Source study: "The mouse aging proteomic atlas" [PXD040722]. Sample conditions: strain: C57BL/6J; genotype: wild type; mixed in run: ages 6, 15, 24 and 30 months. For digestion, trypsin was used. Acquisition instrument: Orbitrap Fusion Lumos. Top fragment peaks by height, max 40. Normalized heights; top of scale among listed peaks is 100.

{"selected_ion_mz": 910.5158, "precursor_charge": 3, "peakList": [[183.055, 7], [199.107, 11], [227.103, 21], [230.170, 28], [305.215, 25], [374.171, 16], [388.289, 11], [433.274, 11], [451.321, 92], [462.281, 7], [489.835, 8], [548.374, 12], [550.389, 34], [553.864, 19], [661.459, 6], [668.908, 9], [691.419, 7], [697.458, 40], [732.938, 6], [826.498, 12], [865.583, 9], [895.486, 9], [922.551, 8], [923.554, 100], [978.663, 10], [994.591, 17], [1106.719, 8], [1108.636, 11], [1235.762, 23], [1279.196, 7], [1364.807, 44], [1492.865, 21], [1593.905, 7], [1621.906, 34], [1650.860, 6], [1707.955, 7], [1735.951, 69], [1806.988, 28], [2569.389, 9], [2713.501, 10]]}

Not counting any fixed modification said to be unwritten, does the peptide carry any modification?
Yes. To report: a TMTpro tag on the N-terminus, a TMTpro tag on K2 and a TMTpro tag on K15.

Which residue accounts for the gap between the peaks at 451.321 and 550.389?
They sit 99.068 apart, and that matches valine (V) (residue mass 99.068).

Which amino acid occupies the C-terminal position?
K (lysine).

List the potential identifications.
[TMTpro]-QK[TMTpro]LQEEQENAPEFVK[TMTpro]
Posterior probability: 0.99

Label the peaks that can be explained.
y5 = 923.55, y1 = 451.32, b9 = 1735.95, b6 = 1364.81, y3 = 697.46, b8 = 1621.91, y2 = 550.39, b10 = 1806.99, tag ion = 305.22, b5 = 1235.76, b7 = 1492.87, int PE = 227.10, b4++ = 553.86, y6 = 994.59, int PEF = 374.17, y4 = 826.50, y7 = 1108.64, b1 = 433.27, int PE-CO = 199.11, b3 = 978.66, b2 = 865.58, b10-NH3++ = 895.49, b4 = 1106.72, b3++ = 489.84, y5++ = 462.28, a8 = 1593.91, a9 = 1707.96

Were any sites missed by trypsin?
Cleavage did not occur after K2; the total is 1.